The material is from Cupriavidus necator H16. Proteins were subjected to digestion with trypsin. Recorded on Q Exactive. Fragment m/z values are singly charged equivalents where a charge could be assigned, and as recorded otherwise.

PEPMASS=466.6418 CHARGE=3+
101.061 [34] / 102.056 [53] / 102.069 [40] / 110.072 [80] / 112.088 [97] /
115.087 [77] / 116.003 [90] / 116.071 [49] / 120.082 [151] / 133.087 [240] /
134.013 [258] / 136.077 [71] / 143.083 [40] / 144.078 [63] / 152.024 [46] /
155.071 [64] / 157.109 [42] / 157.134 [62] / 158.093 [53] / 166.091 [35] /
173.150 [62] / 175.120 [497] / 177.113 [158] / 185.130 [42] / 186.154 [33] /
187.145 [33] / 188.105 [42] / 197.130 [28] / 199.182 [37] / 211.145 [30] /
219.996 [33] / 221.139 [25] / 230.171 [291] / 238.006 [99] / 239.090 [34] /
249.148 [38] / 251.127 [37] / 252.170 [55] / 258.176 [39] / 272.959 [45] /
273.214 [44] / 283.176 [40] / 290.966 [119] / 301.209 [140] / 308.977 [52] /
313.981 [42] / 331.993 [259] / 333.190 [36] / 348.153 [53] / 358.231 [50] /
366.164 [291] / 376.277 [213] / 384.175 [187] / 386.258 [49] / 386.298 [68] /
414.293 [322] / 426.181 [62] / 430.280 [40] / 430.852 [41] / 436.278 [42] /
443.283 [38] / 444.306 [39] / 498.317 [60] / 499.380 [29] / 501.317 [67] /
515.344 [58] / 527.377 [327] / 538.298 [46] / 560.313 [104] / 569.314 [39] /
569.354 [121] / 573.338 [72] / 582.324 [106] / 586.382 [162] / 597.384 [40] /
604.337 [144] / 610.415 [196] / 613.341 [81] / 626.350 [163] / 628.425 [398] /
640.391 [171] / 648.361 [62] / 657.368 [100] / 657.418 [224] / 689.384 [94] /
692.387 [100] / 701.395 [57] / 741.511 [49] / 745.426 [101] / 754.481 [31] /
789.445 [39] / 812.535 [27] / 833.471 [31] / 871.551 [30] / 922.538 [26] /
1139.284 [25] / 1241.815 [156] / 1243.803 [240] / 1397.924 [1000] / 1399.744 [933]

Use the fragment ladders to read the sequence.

The 3+ precursor ion, m/z 466.6418, has neutral mass 1396.904 Da.

y ions: C-terminus first, starting mass water plus a proton (19.018):
y1 175.120: +156.102 = R
y3 444.306: +269.186 = possibly L/I + R (order not shown)
y4 515.344: +71.038 = A
y5 586.382: +71.038 = A
y6 657.418: +71.036 = A
y8 871.551: +214.133 = possibly L/I + T (order not shown)
From the last y ion up to MH+: 526.36 = an unread stretch

b series, N-terminal end first, starting from the mass of a proton (1.007):
b1 301.209: +300.202 = A with the terminal +229.16
b2 414.293: +113.084 = L/I
b3 527.377: +113.084 = L/I
b4 628.425: +101.048 = T
b5 741.511: +113.086 = L/I

That gives [TMT6plex]-ALLTLAAA[269.186 Da]R; these steps do not settle the rest. Any L could be I.

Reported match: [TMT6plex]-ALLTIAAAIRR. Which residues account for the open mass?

269.186 Da is IR, whose residues add up to 269.185.
Total: 1396.908 Da calculated, 1396.904 Da from the precursor.

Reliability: secure, 99%
Ion assignments: precursor 1397.924; y1 175.120; b4 628.425; b3 527.377; b2 414.293; intact tag 230.171; y6 657.418; b4-H2O 610.415; y6-NH3 640.391; y5 586.382; b1 301.209; y5-NH3 569.354; Imm-R-NH3 112.088; a2 386.298; y4-NH3 498.317; y4 515.344; y1-NH3 158.093; b5 741.511; a1 273.214; y8++ 436.278; y1-H2O 157.109; y4++ 258.176; y3 444.306; y8 871.551; a3 499.380